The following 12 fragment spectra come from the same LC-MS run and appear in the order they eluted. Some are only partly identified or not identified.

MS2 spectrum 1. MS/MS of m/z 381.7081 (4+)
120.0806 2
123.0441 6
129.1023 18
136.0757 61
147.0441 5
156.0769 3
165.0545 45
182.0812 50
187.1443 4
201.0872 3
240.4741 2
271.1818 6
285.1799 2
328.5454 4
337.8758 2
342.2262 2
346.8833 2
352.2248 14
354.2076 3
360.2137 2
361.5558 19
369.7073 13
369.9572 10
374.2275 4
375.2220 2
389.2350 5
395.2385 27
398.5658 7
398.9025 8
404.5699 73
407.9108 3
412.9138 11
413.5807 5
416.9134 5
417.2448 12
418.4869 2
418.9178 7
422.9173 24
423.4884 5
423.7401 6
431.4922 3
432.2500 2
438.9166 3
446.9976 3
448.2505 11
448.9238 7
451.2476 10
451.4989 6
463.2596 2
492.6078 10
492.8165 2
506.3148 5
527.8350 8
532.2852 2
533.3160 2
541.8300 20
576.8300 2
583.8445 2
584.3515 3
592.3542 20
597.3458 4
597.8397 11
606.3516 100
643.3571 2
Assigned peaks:
182.08: y1+ +Y
342.23: b3+ +RGK
285.18: b6++ +AGV
506.31: b10++
337.88: b10+++
541.83: b11++ +A
361.56: b11+++
606.35: b12++ +E
404.57: b12+++
448.25: b13+++ +M
533.32: b11-NH3++
597.35: b12-H2O++
597.84: b12-NH3++
201.09: internal AE
136.08: imm. Y
Peptide call: RGKAGVKRSAAEMY - probable
Modifications: none
Calculated monoisotopic mass: 1522.8038 Da
Intensity explained: 50%
Cleavages seen: 6 of 13
Observed mass: 1522.803 Da
Termini: one end was not made by the enzyme

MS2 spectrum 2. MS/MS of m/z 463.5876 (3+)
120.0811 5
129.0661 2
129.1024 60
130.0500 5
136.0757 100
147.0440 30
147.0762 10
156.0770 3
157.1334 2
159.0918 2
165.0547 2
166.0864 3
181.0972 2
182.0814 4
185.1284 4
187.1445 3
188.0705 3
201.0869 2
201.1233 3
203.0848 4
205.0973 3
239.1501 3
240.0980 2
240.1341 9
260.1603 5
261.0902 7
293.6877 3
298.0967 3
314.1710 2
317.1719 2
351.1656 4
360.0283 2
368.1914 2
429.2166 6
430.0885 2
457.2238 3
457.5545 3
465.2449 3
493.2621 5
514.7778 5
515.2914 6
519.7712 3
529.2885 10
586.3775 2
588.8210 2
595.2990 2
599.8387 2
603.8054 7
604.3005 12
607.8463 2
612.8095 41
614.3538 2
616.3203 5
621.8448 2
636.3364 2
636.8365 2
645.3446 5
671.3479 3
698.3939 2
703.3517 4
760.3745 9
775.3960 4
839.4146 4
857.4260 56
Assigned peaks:
147.08: y1+ +Q
775.40: y6+
645.34: y11++
201.12: b2+ +VT
515.29: b5+ +RAS
514.78: b9++
621.84: b11++ +IT
129.07: y1-H2O+
130.05: y1-NH3+
857.43: y7-NH3+
429.22: y7-NH3++
636.34: y11-H2O++
636.84: y11-NH3++
Peptide call: VTRASVEERITQ - confident
Modifications: none
Calculated monoisotopic mass: 1387.7419 Da
Intensity explained: 21%
Cleavages seen: 6 of 11
Observed mass: 1387.741 Da
Termini: one end was not made by the enzyme

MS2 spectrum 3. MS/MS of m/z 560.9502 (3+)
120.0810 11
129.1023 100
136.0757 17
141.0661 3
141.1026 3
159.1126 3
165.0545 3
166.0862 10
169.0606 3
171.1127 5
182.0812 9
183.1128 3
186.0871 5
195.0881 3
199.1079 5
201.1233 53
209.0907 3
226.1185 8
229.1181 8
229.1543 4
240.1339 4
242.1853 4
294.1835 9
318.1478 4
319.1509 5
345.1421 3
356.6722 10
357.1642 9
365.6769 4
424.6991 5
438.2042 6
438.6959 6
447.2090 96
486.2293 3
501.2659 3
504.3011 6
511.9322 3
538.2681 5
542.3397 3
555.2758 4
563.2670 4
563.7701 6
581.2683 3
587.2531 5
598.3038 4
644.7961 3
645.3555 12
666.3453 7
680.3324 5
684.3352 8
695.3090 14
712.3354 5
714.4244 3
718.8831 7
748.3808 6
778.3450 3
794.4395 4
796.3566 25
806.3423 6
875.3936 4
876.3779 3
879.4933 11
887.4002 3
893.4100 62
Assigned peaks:
166.09: y1+ +F
294.18: y2+ +K
666.35: y6+
794.44: y7+ +K
598.30: y10++ +C(+57.02)LQ
684.34: y12++ +GD
748.38: y13++ +K
186.09: b2+ +AN
486.23: b5+ +KGD
887.40: b8+ +C(+57.02)LQ
644.80: b12++
169.06: b2-NH3+
555.28: precursor-NH3+++
120.08: imm. F
Peptide call: ANKGDC(+57.02)LQKGESVKF - probable
Modifications: carbamidomethylation on C6
Calculated monoisotopic mass: 1679.8301 Da
Intensity explained: 12%
Cleavages seen: 8 of 14
Observed mass: 1679.829 Da
Termini: one end was not made by the enzyme

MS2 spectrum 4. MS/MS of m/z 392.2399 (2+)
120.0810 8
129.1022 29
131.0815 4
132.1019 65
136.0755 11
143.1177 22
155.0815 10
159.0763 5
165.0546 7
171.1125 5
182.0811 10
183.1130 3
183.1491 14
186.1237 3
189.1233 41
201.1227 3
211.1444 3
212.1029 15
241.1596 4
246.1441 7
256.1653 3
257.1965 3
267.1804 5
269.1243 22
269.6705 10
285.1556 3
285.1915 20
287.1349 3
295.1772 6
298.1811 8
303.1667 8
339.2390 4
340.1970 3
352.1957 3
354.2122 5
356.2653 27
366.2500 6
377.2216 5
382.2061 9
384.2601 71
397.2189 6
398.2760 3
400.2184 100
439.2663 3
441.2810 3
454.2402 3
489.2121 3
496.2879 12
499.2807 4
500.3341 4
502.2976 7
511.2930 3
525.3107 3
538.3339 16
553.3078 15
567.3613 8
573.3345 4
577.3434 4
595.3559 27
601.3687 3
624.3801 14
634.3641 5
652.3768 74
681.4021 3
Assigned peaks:
132.10: y1+ +L
189.12: y2+ +G
246.14: y3+ +G
303.17: y4+ +G
400.22: y5+ +P
186.12: b2+ +KG
285.19: b3+ +V
384.26: b4+ +V
241.16: b5++ +P
538.33: b6+ +G
269.67: b6++
595.36: b7+ +G
298.18: b7++
652.38: b8+ +G
171.11: y2-H2O+
285.16: y4-H2O+
267.18: b3-H2O+
366.25: b4-H2O+
577.34: b7-H2O+
634.36: b8-H2O+
257.20: a3+
356.27: a4+
567.36: a7+
624.38: a8+
155.08: internal PG
212.10: internal PGG
256.17: internal GVV
269.12: internal PGGG
Peptide call: KGVVPGGGL - confident
Modifications: none
Calculated monoisotopic mass: 782.4650 Da
Intensity explained: 72%
Cleavages seen: 7 of 8
Observed mass: 782.465 Da
Termini: one end was not made by the enzyme

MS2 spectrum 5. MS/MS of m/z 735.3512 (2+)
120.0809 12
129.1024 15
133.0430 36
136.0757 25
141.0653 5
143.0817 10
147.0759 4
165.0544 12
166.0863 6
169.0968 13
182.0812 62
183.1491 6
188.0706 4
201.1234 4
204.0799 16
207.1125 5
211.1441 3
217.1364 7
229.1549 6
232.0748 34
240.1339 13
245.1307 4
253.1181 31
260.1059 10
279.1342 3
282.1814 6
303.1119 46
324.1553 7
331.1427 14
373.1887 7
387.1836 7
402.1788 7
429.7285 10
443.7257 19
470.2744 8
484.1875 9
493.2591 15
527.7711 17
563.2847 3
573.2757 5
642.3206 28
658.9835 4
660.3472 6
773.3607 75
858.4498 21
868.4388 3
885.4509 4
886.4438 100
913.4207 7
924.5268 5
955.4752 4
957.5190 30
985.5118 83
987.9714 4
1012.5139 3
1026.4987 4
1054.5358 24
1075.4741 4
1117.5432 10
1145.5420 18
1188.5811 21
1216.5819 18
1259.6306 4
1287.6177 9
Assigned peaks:
182.08: y1+ +Y
253.12: y2+ +A
324.16: y3+ +A
484.19: y4+ +C(+57.02)
470.27: b4+
642.32: b6+ +GD
773.36: b7+ +M
387.18: b7++
886.44: b8+ +I
443.73: b8++
985.51: b9+ +V
493.26: b9++
1145.54: b10+ +C(+57.02)
573.28: b10++
1216.58: b11+ +A
1287.62: b12+ +A
868.44: b8-H2O+
858.45: a8+
957.52: a9+
1117.54: a10+
1188.58: a11+
1259.63: a12+
143.08: internal AA
204.08: internal C(+57.02)A-CO
217.14: internal MI-CO
232.07: internal C(+57.02)A
245.13: internal MI
260.11: internal VC(+57.02)
303.11: internal C(+57.02)AA
331.14: internal VC(+57.02)A
373.19: internal IVC(+57.02)
402.18: internal VC(+57.02)AA
133.04: imm. C(cam)
136.08: imm. Y
Peptide call: ARIEGDMIVC(+57.02)AAY selected as M+1 - confident
Modifications: carbamidomethylation on C10
Calculated monoisotopic mass: 1467.6850 Da
Intensity explained: 79%
Cleavages seen: 8 of 12
Observed mass: 1468.688 Da (M+1 peak)

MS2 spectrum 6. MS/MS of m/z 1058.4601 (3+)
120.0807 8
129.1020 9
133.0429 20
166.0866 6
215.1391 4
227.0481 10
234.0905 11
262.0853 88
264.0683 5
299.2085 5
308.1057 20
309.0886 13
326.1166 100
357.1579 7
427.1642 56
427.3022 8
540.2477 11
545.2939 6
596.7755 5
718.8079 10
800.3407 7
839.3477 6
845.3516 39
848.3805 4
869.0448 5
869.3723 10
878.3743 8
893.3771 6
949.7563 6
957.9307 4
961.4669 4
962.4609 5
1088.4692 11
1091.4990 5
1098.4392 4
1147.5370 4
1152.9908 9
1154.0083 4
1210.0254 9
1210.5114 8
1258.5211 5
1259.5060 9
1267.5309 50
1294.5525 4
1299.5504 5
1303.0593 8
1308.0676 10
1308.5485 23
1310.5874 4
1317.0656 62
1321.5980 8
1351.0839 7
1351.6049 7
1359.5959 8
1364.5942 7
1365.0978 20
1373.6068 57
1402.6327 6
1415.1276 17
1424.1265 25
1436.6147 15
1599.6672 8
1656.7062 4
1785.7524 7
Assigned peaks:
166.09: y1+ +F
326.12: y2+ +C(+57.02)
427.16: y3+ +T
540.25: y4+ +I
1259.51: y10+
299.21: b3+ +KGI
427.30: b4+ +K
962.46: b8+
1091.50: b9+ +E
596.78: b10++ +T
1321.60: b11+ +E
1436.61: b12+ +D
718.81: b12++
1599.67: b13+ +Y
800.34: b13++
1656.71: b14+ +G
1785.75: b15+ +E
893.38: b15++
1088.47: b18++ +KFD
1152.99: b19++ +E
1210.03: b20++ +N
1267.53: b21++ +D
1317.07: b22++ +V
1373.61: b23++ +I
1424.13: b24++ +T
308.11: y2-H2O+
1258.52: b21-H2O++
1308.07: b22-H2O++
1308.55: b22-NH3++
1364.59: b23-H2O++
1365.10: b23-NH3++
1415.13: b24-H2O++
215.14: internal IT
234.09: internal TC(+57.02)-CO
262.09: internal TC(+57.02)
120.08: imm. F
133.04: imm. C(cam)
Peptide call: KGIKTC(+57.02)NC(+57.02)ETEDYGEKFDENDVITC(+57.02)F selected as M+1 - confident
Modifications: carbamidomethylation on C6, carbamidomethylation on C8 and carbamidomethylation on C25
Calculated monoisotopic mass: 3171.3471 Da
Intensity explained: 78%
Cleavages seen: 19 of 25
Observed mass: 3172.358 Da (M+1 peak)

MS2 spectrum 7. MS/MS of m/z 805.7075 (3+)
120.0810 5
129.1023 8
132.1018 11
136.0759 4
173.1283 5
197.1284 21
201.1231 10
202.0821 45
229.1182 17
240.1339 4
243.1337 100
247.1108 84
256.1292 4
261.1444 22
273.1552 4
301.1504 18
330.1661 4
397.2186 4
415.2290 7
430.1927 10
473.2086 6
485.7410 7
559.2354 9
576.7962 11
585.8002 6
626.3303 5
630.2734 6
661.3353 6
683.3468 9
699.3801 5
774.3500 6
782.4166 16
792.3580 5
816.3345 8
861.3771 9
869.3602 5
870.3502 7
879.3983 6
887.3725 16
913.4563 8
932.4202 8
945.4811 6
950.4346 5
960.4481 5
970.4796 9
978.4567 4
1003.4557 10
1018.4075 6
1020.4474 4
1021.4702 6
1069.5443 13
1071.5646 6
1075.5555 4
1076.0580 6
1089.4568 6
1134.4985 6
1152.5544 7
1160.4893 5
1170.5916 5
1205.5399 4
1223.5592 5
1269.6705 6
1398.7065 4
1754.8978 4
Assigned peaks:
132.10: y1+ +L
261.14: y2+ +E
202.08: b2+ +SN
301.15: b3+ +V
430.19: b4+ +E
559.24: b5+ +E
630.27: b6+ +A
816.33: b8+ +DA
887.37: b9+ +A
1018.41: b10+ +M
1089.46: b11+ +A
1160.49: b12+ +A
243.13: y2-H2O+
869.36: b9-H2O+
870.35: b9-NH3+
273.16: a3+
173.13: internal TV-CO
201.12: internal TV
229.12: internal VE
256.13: internal ASP
330.17: internal TVE
Peptide call: SNVEEADAAMAASPH(+15.99)AVDGNTVEL selected as M+1 - likely; SNVEEADAAMAASP(+15.99)HAVDGNTVEL selected as M+1 - unlikely
The peaks do not settle the modification site.
Observed mass: 2414.101 Da (M+1 peak)

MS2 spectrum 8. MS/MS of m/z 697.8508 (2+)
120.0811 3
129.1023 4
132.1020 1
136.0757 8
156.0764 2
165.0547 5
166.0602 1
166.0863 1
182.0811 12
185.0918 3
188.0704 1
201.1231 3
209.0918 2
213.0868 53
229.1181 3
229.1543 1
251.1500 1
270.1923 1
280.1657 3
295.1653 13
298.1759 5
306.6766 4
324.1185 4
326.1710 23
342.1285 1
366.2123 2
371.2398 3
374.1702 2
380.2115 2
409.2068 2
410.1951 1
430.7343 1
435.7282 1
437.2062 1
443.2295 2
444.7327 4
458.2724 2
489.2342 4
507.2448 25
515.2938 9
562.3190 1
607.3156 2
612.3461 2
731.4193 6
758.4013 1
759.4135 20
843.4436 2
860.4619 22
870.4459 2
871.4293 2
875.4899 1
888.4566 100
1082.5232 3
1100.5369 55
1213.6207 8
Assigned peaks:
182.08: y1+ +Y
295.17: y2+ +L
410.20: y3+ +D
507.24: y4+ +P
270.19: b2+ +RI
371.24: b3+ +T
458.27: b4+ +S
515.29: b5+ +G
612.35: b6+ +P
306.68: b6++
759.41: b7+ +F
380.21: b7++
888.46: b8+ +E
444.73: b8++
1100.54: b10+ +PD
1213.62: b11+ +L
607.32: b11++
489.23: y4-H2O+
870.45: b8-H2O+
871.43: b8-NH3+
435.73: b8-H2O++
1082.52: b10-H2O+
731.42: a7+
860.46: a8+
185.09: internal PD-CO
201.12: internal DL-CO
213.09: internal PD
229.12: internal DL
324.12: internal EPD-H2O
326.17: internal PDL
342.13: internal EPD
374.17: internal PFE
120.08: imm. F
136.08: imm. Y
Peptide call: RITSGPFEPDLY - confident
Modifications: none
Calculated monoisotopic mass: 1393.6878 Da
Intensity explained: 91%
Cleavages seen: 10 of 11
Observed mass: 1393.687 Da
Termini: one end was not made by the enzyme

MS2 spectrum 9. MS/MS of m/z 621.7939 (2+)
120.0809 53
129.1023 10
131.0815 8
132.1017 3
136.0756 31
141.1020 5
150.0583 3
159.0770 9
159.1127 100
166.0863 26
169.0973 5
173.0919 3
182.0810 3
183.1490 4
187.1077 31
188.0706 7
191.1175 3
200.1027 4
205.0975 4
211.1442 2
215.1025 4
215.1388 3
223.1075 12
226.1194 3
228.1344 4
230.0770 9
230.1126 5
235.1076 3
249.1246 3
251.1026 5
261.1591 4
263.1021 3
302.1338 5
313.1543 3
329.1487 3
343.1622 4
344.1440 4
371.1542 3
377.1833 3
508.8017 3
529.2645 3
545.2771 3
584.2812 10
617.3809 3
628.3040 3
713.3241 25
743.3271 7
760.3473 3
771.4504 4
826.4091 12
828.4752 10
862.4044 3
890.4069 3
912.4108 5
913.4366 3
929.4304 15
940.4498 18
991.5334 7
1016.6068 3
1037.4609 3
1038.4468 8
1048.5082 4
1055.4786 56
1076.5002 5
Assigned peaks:
166.09: y1+ +F
313.15: y2+ +F
584.28: y4+ +RD
713.32: y5+ +E
826.41: y6+ +L
940.45: y7+ +N
1055.48: y8+ +D
187.11: b2+ +SV
302.13: b3+ +D
529.26: b5+ +NL
929.43: b8+ +ERD
1076.50: b9+ +F
1037.46: y8-H2O+
1038.45: y8-NH3+
169.10: b2-H2O+
912.41: b8-NH3+
159.11: a2+
1048.51: a9+
215.10: internal VD
228.13: internal NL
230.08: internal DN
235.11: internal DF-CO
263.10: internal DF
343.16: internal DNL
120.08: imm. F
Peptide call: SVDNLERDFF selected as M+1 - confident
Modifications: none
Calculated monoisotopic mass: 1240.5724 Da
Intensity explained: 67%
Cleavages seen: 7 of 9
Observed mass: 1241.573 Da (M+1 peak)

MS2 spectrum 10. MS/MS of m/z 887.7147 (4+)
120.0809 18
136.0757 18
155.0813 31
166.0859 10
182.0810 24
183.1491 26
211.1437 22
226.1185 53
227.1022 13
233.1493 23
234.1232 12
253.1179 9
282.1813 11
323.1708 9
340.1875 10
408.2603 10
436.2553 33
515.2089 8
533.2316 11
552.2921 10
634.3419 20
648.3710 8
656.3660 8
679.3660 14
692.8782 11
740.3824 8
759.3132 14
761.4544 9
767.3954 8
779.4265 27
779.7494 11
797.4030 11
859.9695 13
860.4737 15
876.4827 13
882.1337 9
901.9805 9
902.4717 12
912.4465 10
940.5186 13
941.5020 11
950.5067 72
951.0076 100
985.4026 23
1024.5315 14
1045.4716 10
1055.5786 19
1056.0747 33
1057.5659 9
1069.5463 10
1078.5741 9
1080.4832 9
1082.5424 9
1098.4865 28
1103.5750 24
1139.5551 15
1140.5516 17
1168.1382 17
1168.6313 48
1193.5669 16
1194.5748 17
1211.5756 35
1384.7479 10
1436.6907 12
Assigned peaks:
182.08: y1+ +Y
740.38: y6+
1024.53: y9+ +GNI
1139.56: y10+ +N(+0.98)
901.98: y16++
950.51: y17++ +P
1055.58: y19++ +PL
1168.14: y22++ +PGA
759.31: b8+
985.40: b10+ +PE
1098.49: b11+ +L
1211.58: b12+ +L
1436.69: b15+ +PGA
941.50: y17-H2O++
155.08: b2-H2O+
515.21: b6-H2O+
1080.48: b11-H2O+
1193.57: b12-H2O+
226.12: internal PGA
282.18: internal APL
323.17: internal PGAP
340.19: internal PEL
436.26: internal PGAPL
648.37: internal PPPKEV
679.37: internal PEPELL
136.08: imm. Y
951.01: y17++ M+1
1056.07: y19++ M+1
1140.55: y10+ M+1
1168.63: y22++ M+1
1194.57: b12-H2O+ M+1
Peptide call: ATGDTSPEPELLPGAPLPPPKEVIN(+0.98)GNIKTVTEY selected as M+2 - probable
Modifications: deamidation on N25
Calculated monoisotopic mass: 3544.8189 Da
Intensity explained: 63%
Cleavages seen: 11 of 33
Observed mass: 3546.830 Da (M+2 peak)

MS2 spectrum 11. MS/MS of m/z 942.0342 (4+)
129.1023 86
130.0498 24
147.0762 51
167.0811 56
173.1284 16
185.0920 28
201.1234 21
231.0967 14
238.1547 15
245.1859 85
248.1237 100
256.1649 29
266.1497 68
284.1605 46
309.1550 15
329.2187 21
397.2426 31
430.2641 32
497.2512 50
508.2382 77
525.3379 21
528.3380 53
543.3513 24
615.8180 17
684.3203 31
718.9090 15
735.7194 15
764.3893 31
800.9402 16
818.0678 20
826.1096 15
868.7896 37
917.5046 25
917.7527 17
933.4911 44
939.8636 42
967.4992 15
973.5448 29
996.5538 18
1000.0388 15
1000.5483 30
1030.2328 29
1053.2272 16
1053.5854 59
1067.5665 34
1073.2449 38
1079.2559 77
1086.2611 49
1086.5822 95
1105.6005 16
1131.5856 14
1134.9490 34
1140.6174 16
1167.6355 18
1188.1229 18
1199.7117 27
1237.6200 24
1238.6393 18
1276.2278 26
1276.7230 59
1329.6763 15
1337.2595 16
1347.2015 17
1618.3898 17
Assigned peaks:
245.19: y2+ +IL
528.34: y5+ +PSV
201.12: b2+ +SL
329.22: b3+ +K
430.26: b4+ +T
543.35: b5+ +I
933.49: b9+
615.82: b12++ +PAE
1329.68: b13+ +V
1000.04: b19++
1276.23: b24++
525.34: b5-H2O+
173.13: a2+
1000.55: b19++ M+1
1276.72: b24++ M+1
Peptide call: SLKTISTSDPAEVLVKNSQPIKTLPPATSTEPSVIL selected as M+3 - probable; SLKTISTSDPAEVLVKN(+0.98)SQPIKTLPPATSTEPSVIL selected as M+2 - unlikely
Deamidation and a 13C precursor both add about 1 Da.
Modifications: none
Calculated monoisotopic mass: 3761.0714 Da
Intensity explained: 23%
Cleavages seen: 11 of 35
Observed mass: 3764.108 Da (M+3 peak)

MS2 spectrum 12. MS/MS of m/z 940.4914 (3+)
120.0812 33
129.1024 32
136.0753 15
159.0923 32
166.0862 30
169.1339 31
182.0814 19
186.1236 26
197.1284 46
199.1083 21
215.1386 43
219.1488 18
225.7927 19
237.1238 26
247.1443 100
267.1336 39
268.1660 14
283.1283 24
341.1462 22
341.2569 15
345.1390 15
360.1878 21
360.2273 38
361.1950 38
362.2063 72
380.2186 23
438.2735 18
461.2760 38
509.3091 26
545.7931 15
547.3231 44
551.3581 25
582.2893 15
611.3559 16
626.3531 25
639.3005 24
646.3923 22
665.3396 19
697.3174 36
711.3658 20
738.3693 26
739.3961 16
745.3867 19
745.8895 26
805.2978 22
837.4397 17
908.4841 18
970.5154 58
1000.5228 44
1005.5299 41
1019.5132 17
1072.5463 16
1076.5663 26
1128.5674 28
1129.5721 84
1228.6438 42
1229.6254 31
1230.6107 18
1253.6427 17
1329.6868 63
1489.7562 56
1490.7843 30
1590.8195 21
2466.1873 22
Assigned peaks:
166.09: y1+ +F
362.21: y3+ +PV
547.32: y5+ +GK
646.39: y6+ +V
908.48: y8+ +DF
1489.76: y13+
745.39: y13++
1590.82: y14+ +T
341.26: b3+ +KIV
1000.52: b10+
1129.57: b11+ +E
1228.64: b12+ +V
1329.69: b13+ +T
665.34: b13++
247.14: y2-H2O+
1019.51: y9-NH3+
1230.61: y23-H2O++
341.15: internal PEN
345.14: internal SGEA
582.29: internal PENLQ
697.32: internal PENLQD
120.08: imm. F
745.89: y13++ M+1
Peptide call: KIVSGEAESVEVTPENLQDFVGKPVF selected as M+1 - probable
Modifications: none
Calculated monoisotopic mass: 2817.4436 Da
Intensity explained: 43%
Cleavages seen: 10 of 25
Observed mass: 2818.452 Da (M+1 peak)

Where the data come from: Species of origin: Homo sapiens. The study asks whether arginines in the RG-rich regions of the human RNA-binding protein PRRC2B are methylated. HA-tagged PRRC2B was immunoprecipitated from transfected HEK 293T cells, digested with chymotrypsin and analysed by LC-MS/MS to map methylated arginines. Recorded for this sample: strain: HEK 293T; extract: chymotrypsin digest. Digestion: chymotrypsin. Acquisition details: instrument Q Exactive, fragmentation HCD.